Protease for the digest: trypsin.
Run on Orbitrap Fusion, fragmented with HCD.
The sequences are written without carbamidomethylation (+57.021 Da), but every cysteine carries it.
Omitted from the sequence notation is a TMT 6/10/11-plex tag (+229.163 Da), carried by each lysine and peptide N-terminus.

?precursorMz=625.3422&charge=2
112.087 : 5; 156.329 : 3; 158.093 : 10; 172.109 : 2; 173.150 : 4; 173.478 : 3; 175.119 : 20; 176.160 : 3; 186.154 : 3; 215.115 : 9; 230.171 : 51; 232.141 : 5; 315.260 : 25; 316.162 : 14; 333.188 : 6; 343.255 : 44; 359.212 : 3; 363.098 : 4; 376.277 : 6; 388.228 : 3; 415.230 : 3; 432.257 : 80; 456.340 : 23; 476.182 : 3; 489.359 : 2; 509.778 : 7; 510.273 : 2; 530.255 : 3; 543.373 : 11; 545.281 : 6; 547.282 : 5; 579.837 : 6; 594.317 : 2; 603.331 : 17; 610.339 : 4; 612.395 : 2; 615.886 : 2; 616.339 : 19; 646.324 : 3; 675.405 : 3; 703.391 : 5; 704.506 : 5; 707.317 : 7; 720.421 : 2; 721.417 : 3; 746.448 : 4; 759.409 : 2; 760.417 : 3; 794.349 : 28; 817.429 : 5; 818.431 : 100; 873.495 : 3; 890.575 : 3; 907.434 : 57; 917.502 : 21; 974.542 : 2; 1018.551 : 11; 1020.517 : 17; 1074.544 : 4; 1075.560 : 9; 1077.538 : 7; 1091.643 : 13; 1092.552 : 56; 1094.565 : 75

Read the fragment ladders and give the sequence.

Since the precursor at m/z 625.3422 has charge 2+, its neutral mass is 1248.670 Da.

y series | from C-terminus | start H2O + H+ (19.018):
y1 175.119: +156.101 = R
y2 232.141: +57.022 = G
y3 333.188: +101.047 = T
y4 432.257: +99.069 = V
y5 547.282: +115.025 = D
y6 707.317: +160.035 = C(+57.02)
y7 794.349: +87.032 = S
y8 907.434: +113.085 = L/I
MH+ minus the last y ion: 342.24 = L/I with the terminal +229.16

The b-ion series, read from the N-terminus, with a start of 1.007 (one proton):
b1 343.255: +342.248 = L/I with the terminal +229.16
b2 456.340: +113.085 = L/I
b3 543.373: +87.033 = S
b5 818.431: +275.058 = a gap, perhaps C(+57.02) + D
b6 917.502: +99.071 = V
b7 1018.551: +101.049 = T
b8 1075.560: +57.009 = G
From the end of the b ladder to the whole peptide (MH+, less water): 156.11 = R

ILSCDVTGR, calculated mass 1248.670 Da, is the peptide that was matched. The ladders do not distinguish L from I.

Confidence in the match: secure
Peak identities: 175.119 is y1+ +R, 232.141 is y2+ +G, 333.188 is y3+ +T, 432.257 is y4+ +V, 547.282 is y5+ +D, 707.317 is y6+ +C, 794.349 is y7+ +S, 907.434 is y8+ +L, 343.255 is b1+ +I, 456.340 is b2+ +L, 543.373 is b3+ +S, 818.431 is b5+ +CD, 917.502 is b6+ +V, 1018.551 is b7+ +T, 1075.560 is b8+ +G, 158.093 is y1-NH3+, 215.115 is y2-NH3+, 316.162 is y3-NH3+, 415.230 is y4-NH3+, 530.255 is y5-NH3+, 315.260 is a1+, 616.339 is precursor-H2O++, 363.098 is int. SCD, 476.182 is int. LSCD, 112.087 is imm R-NH3, 230.171 is intact tag